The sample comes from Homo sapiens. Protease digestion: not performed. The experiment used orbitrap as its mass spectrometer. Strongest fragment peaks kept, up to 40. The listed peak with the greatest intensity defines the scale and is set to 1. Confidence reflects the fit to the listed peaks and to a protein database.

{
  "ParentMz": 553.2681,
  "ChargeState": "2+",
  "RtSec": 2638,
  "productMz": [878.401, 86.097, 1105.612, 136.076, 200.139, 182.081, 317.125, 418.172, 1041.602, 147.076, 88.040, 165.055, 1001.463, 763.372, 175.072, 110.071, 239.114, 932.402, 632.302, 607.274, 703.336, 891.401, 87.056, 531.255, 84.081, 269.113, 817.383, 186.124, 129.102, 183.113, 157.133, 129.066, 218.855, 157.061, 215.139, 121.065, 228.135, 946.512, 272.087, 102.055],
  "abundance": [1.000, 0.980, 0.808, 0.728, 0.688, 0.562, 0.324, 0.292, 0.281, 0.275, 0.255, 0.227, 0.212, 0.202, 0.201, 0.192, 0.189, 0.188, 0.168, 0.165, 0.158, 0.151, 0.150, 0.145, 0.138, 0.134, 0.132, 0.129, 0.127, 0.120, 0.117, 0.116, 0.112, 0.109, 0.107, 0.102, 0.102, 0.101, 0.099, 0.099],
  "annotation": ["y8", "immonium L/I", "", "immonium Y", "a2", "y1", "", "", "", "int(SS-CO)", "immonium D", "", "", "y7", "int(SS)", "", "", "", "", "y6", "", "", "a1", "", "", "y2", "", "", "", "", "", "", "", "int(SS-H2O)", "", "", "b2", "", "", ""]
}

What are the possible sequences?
{"NLDRPPGSSY": "confident, 99%"}

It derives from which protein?
Rab-like protein 6 (RABL6, Q3YEC7), residues 197 to 206.